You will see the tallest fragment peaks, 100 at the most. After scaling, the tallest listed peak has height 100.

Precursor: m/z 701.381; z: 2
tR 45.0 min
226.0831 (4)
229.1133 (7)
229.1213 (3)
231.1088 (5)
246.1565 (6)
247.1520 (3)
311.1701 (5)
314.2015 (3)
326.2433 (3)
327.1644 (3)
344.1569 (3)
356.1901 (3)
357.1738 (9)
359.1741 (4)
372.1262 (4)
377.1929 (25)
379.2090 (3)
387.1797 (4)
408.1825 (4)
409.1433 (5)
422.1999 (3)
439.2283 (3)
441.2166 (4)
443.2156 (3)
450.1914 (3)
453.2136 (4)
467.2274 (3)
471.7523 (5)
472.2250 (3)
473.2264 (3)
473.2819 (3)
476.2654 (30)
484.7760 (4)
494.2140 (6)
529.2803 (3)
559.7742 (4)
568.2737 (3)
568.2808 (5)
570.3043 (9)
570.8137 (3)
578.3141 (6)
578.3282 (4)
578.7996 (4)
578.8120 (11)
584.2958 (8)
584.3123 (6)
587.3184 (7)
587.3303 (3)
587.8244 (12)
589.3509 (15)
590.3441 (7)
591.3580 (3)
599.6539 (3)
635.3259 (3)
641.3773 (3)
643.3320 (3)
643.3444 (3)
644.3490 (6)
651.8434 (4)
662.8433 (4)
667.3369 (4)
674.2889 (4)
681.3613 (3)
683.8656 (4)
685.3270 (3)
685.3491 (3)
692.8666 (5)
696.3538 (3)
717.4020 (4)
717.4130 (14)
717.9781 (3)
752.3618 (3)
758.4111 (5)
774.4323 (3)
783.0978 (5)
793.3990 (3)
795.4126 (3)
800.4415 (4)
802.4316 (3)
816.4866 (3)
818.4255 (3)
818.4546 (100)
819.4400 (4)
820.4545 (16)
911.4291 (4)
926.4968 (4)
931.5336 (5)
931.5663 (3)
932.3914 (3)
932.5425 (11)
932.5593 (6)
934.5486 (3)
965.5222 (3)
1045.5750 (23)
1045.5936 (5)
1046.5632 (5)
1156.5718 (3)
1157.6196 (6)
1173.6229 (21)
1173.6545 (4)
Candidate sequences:
#1 VEQNITQLVMAR 99%
PTMs: none
Elemental formula: C59H104N18O19S
Matched intensity: 47%
Backbone bonds with an ion: 10 of 11
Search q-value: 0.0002
From protein: Crotonobetainyl-CoA reductase (NEF87_001191, A0ABY6HN16)
Protein's organism: Candidatus Lokiarchaeum
Matched peaks: 229.1213 b2 | 246.1565 y2 | 356.1901 int(QNI) | 357.1738 b3 | 377.1929 y3 | 453.2136 b4-H2O | 476.2654 y4 | 578.3141 y10-H2O²⁺ | 578.8120 y10-NH3²⁺ | 584.2958 b5 | 587.3184 y10²⁺ | 589.3509 y5 | 643.3320 y11-NH3²⁺ | 651.8434 y11²⁺ | 667.3369 b6-H2O | 685.3491 b6 | 692.8666 p-NH3²⁺ | 717.4130 y6 | 795.4126 b7-H2O | 800.4415 y7-H2O | 818.4546 y7 | 926.4968 b8 | 931.5336 y8 | 1045.5750 y9 | 1173.6545 y10

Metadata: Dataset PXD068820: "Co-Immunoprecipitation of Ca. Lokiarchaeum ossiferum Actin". This one is from Candidatus Lokiarchaeum ossiferum. The sample: material: formaldehyde-crosslinked cell lysate; treatment: anti-Lokiactin antibody pull-down; extract: immunoprecipitation, on-bead digest. The proteins underwent trypsin digestion. Recorded on timsTOF HT.